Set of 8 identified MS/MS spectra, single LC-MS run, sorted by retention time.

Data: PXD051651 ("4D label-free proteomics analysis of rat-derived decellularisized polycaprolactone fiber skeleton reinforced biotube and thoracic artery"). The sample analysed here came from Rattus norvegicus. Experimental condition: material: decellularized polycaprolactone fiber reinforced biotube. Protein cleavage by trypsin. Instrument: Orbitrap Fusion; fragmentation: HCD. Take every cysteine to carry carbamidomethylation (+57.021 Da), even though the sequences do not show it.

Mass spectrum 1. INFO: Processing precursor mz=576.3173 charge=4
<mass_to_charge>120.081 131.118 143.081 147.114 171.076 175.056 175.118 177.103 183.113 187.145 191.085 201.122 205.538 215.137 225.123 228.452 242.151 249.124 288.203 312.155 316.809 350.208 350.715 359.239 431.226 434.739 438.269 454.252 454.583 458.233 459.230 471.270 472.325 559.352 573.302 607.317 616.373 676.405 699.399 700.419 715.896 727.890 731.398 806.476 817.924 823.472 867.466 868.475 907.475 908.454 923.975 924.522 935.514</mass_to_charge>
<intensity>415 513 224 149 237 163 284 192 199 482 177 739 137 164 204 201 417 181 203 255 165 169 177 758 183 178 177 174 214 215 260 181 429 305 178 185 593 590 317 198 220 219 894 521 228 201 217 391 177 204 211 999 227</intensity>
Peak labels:
* 175.118 = y(1)
* 225.123 = b(2)-NH3
* 242.151 = b(2)
* 288.203 = y(2)
* 359.239 = y(3)
* 438.269 = b(4)-H2O
* 472.325 = y(4)
* 559.352 = y(5)
* 573.302 = y(11)++
* 616.373 = y(6)
* 727.890 = b(13)-H2O++
* 731.398 = y(7)
* 817.924 = y(15)++
* 867.466 = y(16)++
* 907.475 = b(17)-NH3++
* 923.975 = y(17)++
Peptide call: LQTLIVTHNHLDSVDGSLALR
Estimated confidence: confident
Elemental formula: C100H168N30O32
Calculated mass: 2301.2441 Da
Share of listed intensity explained: 35%
Bond coverage: 12 of 20
Residues whose order the peaks leave open: L1-Q2, T3-L4, T7-H10, L11-V14

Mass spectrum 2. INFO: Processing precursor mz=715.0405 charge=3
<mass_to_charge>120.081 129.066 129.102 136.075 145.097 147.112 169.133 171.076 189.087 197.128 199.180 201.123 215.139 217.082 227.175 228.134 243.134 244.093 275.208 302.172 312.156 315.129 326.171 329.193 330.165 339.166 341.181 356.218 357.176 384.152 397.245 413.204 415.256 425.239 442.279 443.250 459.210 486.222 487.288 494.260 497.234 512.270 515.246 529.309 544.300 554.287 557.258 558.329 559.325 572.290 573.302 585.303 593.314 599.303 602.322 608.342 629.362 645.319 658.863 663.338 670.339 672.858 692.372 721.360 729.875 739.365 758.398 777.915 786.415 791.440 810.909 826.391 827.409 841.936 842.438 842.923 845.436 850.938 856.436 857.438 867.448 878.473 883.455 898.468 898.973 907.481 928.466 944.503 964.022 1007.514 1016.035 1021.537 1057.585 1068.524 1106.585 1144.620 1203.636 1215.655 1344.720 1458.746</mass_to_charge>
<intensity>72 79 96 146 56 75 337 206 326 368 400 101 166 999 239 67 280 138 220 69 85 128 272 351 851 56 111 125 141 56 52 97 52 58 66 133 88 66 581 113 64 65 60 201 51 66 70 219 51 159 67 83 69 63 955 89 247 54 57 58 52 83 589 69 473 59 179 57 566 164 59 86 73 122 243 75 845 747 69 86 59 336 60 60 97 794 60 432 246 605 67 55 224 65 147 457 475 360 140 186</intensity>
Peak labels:
* 129.102 = y(1)-H2O
* 147.112 = y(1)
* 189.087 = a(2)
* 199.180 = internal-IL-CO
* 201.123 = internal-SL
* 215.139 = internal-LE-CO
* 217.082 = b(2)
* 227.175 = internal-IL
* 228.134 = internal-IN
* 243.134 = internal-LE
* 244.093 = internal-NE
* 275.208 = y(2)
* 302.172 = a(3)
* 312.156 = b(3)-H2O
* 315.129 = internal-NEA
* 330.165 = b(3)
* 339.166 = internal-EIN-H2O
* 341.181 = internal-PDK
* 356.218 = internal-ILE
* 357.176 = internal-EIN
* 415.256 = a(4)
* 425.239 = b(4)-H2O
* 443.250 = b(4)
* 486.222 = internal-EINE
* 487.288 = y(4)
* 544.300 = a(5)
* 554.287 = b(5)-H2O
* 558.329 = y(5)
* 572.290 = b(5)
* 629.362 = y(6)
* 672.858 = y(13)++
* 721.360 = y(14)-NH3++
* 729.875 = y(14)++
* 758.398 = y(7)
* 786.415 = y(15)++
* 841.936 = y(16)-H2O++
* 842.438 = y(16)-H2O++ 13C
* 845.436 = y(8)
* 850.938 = y(16)++
* 898.468 = y(17)-H2O++
* 898.973 = y(17)-NH3++
* 907.481 = y(17)++
* 928.466 = b(8)
* 944.503 = y(9)
* 964.022 = y(18)++
* 1021.537 = y(19)++
* 1057.585 = y(10)
* 1068.524 = b(10)-H2O
* 1144.620 = y(11)
* 1215.655 = y(12)
* 1458.746 = y(14)
Peptide call: TDILEINEASLVSEAAPDKK
Estimated confidence: confident
Elemental formula: C92H155N23O35
Calculated mass: 2142.1056 Da
Share of listed intensity explained: 62%
Bond coverage: 18 of 19
Residues whose order the peaks leave open: P17-D18

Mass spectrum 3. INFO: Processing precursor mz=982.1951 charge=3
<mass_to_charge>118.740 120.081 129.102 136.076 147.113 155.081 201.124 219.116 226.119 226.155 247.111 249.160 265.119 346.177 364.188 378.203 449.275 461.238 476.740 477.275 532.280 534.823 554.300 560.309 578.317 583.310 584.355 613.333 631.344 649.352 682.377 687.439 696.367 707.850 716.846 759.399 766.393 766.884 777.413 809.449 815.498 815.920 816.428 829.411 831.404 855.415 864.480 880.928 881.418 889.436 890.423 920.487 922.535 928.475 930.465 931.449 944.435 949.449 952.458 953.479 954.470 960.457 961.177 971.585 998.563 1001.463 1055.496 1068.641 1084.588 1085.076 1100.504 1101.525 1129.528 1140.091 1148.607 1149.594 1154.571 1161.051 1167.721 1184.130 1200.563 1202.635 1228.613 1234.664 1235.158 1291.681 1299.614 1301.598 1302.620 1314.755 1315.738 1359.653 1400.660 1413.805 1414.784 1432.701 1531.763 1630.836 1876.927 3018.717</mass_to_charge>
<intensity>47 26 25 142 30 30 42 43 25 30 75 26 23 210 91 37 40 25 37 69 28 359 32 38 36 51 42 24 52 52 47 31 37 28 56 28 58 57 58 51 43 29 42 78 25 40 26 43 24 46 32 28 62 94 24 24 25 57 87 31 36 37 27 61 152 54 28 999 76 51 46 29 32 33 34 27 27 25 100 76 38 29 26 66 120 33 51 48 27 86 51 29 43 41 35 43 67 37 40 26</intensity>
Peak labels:
* 129.102 = y(1)-H2O
* 136.076 = imm. Y
* 147.113 = y(1)
* 155.081 = internal-PG
* 201.124 = b(2)
* 219.116 = internal-VM(+15.99)-CO
* 226.155 = internal-PK
* 247.111 = internal-VM(+15.99)
* 265.119 = internal-TY
* 346.177 = b(3)-H2O
* 364.188 = b(3)
* 378.203 = internal-TYL
* 449.275 = y(8)-NH3++
* 477.275 = b(4)
* 534.823 = y(10)++
* 560.309 = b(5)-H2O
* 578.317 = b(5)
* 583.310 = internal-PKEEV
* 584.355 = y(11)++
* 631.344 = b(6)-H2O
* 649.352 = b(6)
* 682.377 = internal-PKEEVV
* 687.439 = y(6)
* 707.850 = b(13)-H2O++
* 716.846 = b(13)++
* 759.399 = b(7)-H2O
* 766.393 = b(14)++
* 777.413 = b(7)
* 815.498 = y(7)
* 815.920 = b(15)++
* 816.428 = b(8)-H2O
* 880.928 = b(16)-NH3++
* 889.436 = b(16)++
* 930.465 = b(17)-NH3++
* 931.449 = b(9)-H2O
* 949.449 = b(9)
* 971.585 = y(9)
* 998.563 = y(18)++
* 1068.641 = y(10)
* 1084.588 = y(20)++
* 1140.091 = y(21)-NH3++
* 1148.607 = y(21)++
* 1167.721 = y(11)
* 1184.130 = y(22)++
* 1234.664 = y(23)++
* 1235.158 = y(23)++ 13C
* 1314.755 = y(12)
* 1413.805 = y(13)
* 1432.701 = b(13)
* 1531.763 = b(14)
* 1630.836 = b(15)
* 1876.927 = b(17)
Peptide call: VTYLTAQGDPKEEVVM(+15.99)VPGVQNSLLLK
Estimated confidence: confident
Elemental formula: C131H218N32O42S
Calculated mass: 2943.5627 Da
Share of listed intensity explained: 70%
Bond coverage: 16 of 26
Residues whose order the peaks leave open: V1-T2, G8-D9, P10-E13, G19-V20, N22-L26

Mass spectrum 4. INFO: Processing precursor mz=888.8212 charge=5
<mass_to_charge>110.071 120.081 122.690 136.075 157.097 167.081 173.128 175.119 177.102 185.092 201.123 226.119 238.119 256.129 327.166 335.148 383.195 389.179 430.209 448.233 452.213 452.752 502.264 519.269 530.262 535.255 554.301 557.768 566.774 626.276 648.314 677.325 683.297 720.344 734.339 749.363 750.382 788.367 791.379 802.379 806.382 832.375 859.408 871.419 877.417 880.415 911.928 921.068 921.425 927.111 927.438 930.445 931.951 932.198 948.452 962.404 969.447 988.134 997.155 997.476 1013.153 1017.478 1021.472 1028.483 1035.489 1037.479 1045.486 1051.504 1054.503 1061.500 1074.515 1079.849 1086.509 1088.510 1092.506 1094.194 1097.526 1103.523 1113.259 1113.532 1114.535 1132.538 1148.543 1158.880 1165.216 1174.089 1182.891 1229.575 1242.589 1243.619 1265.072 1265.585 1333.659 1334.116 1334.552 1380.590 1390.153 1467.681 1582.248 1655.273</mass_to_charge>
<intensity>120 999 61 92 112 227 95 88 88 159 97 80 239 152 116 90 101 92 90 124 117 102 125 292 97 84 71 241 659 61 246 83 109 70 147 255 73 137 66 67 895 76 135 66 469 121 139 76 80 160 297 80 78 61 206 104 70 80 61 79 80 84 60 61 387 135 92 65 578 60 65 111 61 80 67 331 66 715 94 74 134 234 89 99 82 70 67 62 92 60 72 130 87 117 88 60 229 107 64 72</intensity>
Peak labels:
* 110.071 = imm. H
* 120.081 = imm. F
* 136.075 = imm. Y
* 157.097 = internal-PS-CO
* 167.081 = internal-PS-H2O
* 173.128 = a(2)
* 175.119 = y(1)
* 185.092 = internal-PS
* 201.123 = b(2)
* 238.119 = internal-PSA-H2O
* 256.129 = internal-PSA
* 327.166 = internal-PSAA
* 335.148 = y(2)
* 383.195 = b(4)-H2O
* 389.179 = internal-GFPS
* 430.209 = y(8)-H2O++
* 448.233 = y(3)
* 519.269 = y(4)
* 530.262 = internal-PLDGF
* 557.768 = y(11)-H2O++
* 566.774 = y(11)++
* 648.314 = y(5)
* 734.339 = b(13)++
* 749.363 = y(6)
* 788.367 = y(7)-H2O
* 806.382 = y(7)
* 859.408 = y(8)-H2O
* 877.417 = y(8)
* 927.111 = b(24)+++
* 927.438 = b(24)+++ 13C
* 930.445 = y(9)-H2O
* 948.452 = y(9)
* 962.404 = b(8)
* 997.155 = b(26)+++
* 1017.478 = y(10)-H2O
* 1035.489 = y(10)
* 1054.503 = b(28)+++
* 1103.523 = b(29)+++
* 1114.535 = y(11)-H2O
* 1132.538 = y(11)
* 1229.575 = b(21)++
* 1265.072 = b(22)++
* 1390.153 = b(24)++
* 1467.681 = b(13)
Peptide call: VTEACTYHPSALHPTENCLLYAHLPLDGFPSAAGTEALCR
Estimated confidence: confident
Elemental formula: C194H295N53O61S3
Calculated mass: 4439.0773 Da
Share of listed intensity explained: 67%
Bond coverage: 19 of 39
Residues whose order the peaks leave open: V1-T2, E3-H8, P9-H13, P14-Y21, H23-L24, P25-L26, D27-G28

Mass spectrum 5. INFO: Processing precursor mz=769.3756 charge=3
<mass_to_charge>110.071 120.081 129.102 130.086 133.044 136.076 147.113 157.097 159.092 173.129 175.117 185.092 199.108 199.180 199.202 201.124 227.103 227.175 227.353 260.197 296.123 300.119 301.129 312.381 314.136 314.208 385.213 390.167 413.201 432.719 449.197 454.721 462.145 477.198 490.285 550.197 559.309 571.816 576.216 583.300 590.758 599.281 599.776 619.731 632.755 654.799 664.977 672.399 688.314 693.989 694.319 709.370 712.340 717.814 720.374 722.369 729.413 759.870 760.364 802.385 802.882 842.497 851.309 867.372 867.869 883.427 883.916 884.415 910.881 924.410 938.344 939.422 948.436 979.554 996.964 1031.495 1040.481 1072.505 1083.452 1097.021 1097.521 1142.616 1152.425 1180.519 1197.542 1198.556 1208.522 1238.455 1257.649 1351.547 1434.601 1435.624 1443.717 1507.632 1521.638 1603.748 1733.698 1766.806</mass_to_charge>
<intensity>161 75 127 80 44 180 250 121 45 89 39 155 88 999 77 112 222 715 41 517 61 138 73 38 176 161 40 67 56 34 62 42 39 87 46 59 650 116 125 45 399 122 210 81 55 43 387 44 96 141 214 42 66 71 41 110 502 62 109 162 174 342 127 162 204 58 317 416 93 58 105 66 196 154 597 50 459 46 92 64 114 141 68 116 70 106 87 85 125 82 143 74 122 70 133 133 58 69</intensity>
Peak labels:
* 110.071 = imm. H
* 129.102 = y(1)-H2O
* 130.086 = y(1)-NH3
* 133.044 = imm. C(cam)
* 136.076 = imm. Y
* 147.113 = y(1)
* 157.097 = internal-SP-CO
* 159.092 = imm. W
* 173.129 = internal-LS-CO
* 185.092 = internal-SP
* 199.108 = internal-PE-CO
* 199.180 = a(2)
* 201.124 = internal-LS
* 227.103 = internal-PE
* 227.175 = b(2)
* 260.197 = y(2)
* 296.123 = internal-SPE-H2O
* 300.119 = internal-PSD
* 301.129 = internal-YH
* 314.136 = internal-SPE
* 314.208 = b(3)
* 390.167 = internal-PEY
* 413.201 = internal-LPSD
* 462.145 = internal-CWD
* 477.198 = internal-SPEY
* 490.285 = y(9)++
* 550.197 = internal-PEYC
* 559.309 = y(5)
* 571.816 = y(10)++
* 664.977 = y(16)+++
* 672.399 = y(6)
* 693.989 = y(17)+++
* 694.319 = y(17)+++ 13C
* 722.369 = y(12)++
* 729.413 = y(7)
* 802.385 = y(13)++
* 802.882 = y(13)++ 13C
* 842.497 = y(8)
* 851.309 = internal-PEYCWD
* 883.916 = y(14)++
* 884.415 = y(14)++ 13C
* 939.422 = y(15)-H2O++
* 948.436 = y(15)++
* 979.554 = y(9)
* 996.964 = y(16)++
* 1040.481 = y(17)++
* 1097.021 = y(18)++
* 1097.521 = y(18)++ 13C
* 1142.616 = y(10)
* 1257.649 = y(11)
* 1443.717 = y(12)
* 1603.748 = y(13)
* 1766.806 = y(14)
Peptide call: ILSPEYCWDYHIGLPSDIK
Estimated confidence: confident
Elemental formula: C107H156N24O31S
Calculated mass: 2305.1089 Da
Share of listed intensity explained: 73%
Bond coverage: 16 of 18
Residues whose order the peaks leave open: P15-D17

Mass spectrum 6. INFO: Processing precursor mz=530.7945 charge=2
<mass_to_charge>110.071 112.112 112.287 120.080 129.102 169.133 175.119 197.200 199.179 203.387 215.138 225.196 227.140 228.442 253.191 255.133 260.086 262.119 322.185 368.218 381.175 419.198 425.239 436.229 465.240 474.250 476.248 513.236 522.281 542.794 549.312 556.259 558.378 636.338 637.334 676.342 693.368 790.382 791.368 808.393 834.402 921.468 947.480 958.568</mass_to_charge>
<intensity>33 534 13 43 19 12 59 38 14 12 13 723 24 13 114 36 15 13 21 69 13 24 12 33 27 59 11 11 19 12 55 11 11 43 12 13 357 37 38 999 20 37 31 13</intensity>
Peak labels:
* 120.080 = imm. F
* 175.119 = y(1)
* 322.185 = y(2)
* 368.218 = y(6)++
* 419.198 = y(3)-NH3
* 425.239 = b(4)
* 436.229 = y(3)
* 522.281 = prec-NH3++
* 549.312 = y(4)
* 636.338 = y(5)
Peptide call: DLPVSINFR
Estimated confidence: probable
Elemental formula: C48H77N13O14
Calculated mass: 1059.5713 Da
Share of listed intensity explained: 10%
Bond coverage: 6 of 8
Residues whose order the peaks leave open: D1-P3

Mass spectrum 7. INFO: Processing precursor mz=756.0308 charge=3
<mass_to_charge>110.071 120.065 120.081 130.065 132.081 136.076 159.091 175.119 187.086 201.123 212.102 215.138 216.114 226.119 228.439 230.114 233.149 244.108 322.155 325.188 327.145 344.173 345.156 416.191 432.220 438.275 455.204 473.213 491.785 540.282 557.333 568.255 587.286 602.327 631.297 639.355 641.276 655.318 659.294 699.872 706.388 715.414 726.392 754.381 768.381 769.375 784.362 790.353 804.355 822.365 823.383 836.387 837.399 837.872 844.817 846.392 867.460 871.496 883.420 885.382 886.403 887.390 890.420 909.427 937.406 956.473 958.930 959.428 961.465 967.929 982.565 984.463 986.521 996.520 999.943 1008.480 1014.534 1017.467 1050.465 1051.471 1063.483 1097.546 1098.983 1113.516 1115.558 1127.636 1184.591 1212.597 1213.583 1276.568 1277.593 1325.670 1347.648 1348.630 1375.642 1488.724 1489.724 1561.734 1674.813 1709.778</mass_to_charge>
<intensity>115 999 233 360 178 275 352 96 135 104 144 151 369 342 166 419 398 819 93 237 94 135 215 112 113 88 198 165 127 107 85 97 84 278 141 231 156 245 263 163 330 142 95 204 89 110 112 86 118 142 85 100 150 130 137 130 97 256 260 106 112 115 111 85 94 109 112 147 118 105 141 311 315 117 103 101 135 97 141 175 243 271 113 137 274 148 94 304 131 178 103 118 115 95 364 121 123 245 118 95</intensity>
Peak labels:
* 120.065 = y(1)
* 136.076 = imm. Y
* 159.091 = imm. W
* 215.138 = y(2)-H2O
* 216.114 = a(2)
* 233.149 = y(2)
* 244.108 = b(2)
* 325.188 = internal-PQV
* 327.145 = b(3)-H2O
* 345.156 = b(3)
* 416.191 = internal-WTQ
* 455.204 = b(4)-H2O
* 473.213 = b(4)
* 557.333 = y(5)
* 631.297 = a(5)
* 641.276 = b(5)-H2O
* 659.294 = b(5)
* 804.355 = b(6)-H2O
* 822.365 = b(6)
* 871.496 = y(8)
* 958.930 = b(16)-H2O++
* 959.428 = b(16)-NH3++
* 961.465 = y(16)++
* 967.929 = b(16)++
* 986.521 = y(9)
* 1017.467 = b(17)++
* 1050.465 = b(8)
* 1051.471 = b(8) 13C
* 1097.546 = y(10)-H2O
* 1115.558 = y(10)
Peptide call: GWTQWYDLTEDGTRPQVIT
Estimated confidence: confident
Elemental formula: C102H148N26O33
Calculated mass: 2265.0702 Da
Share of listed intensity explained: 40%
Bond coverage: 13 of 18
Residues whose order the peaks leave open: G1-W2, D7-L8, G12-R14, P15-Q16

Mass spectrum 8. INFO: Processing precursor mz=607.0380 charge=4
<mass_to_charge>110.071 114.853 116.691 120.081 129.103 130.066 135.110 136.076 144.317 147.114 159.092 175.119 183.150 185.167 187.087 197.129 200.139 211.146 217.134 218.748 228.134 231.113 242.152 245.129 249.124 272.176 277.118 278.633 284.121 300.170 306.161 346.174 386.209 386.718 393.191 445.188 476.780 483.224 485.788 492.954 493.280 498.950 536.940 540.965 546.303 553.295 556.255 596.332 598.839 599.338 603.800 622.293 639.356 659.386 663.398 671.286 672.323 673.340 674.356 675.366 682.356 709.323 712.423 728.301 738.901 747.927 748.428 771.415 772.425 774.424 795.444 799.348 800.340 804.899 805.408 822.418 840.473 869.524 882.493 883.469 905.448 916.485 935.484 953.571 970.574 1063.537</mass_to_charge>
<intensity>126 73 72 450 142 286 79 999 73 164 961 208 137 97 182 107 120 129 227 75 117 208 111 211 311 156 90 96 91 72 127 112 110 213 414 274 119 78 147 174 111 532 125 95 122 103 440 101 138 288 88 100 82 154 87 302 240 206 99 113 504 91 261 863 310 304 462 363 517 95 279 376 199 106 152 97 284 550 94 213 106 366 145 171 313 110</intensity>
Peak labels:
* 110.071 = imm. H
* 120.081 = imm. F
* 136.076 = imm. Y
* 159.092 = imm. W
* 175.119 = y(1)
* 249.124 = a(2)
* 277.118 = b(2)
* 278.633 = y(4)++
* 306.161 = y(2)
* 393.191 = y(3)
* 445.188 = b(3)-H2O
* 556.255 = y(4)
* 671.286 = y(5)
* 728.301 = y(6)
* 799.348 = y(7)
* 804.899 = b(14)-H2O++
* 805.408 = b(14)-H2O++ 13C
Peptide call: EFWLGNEALHSLTQAGDYSMR
Estimated confidence: probable
Elemental formula: C107H157N29O34S
Calculated mass: 2424.1168 Da
Share of listed intensity explained: 33%
Bond coverage: 8 of 20
Residues whose order the peaks leave open: E1-F2, W3-Q14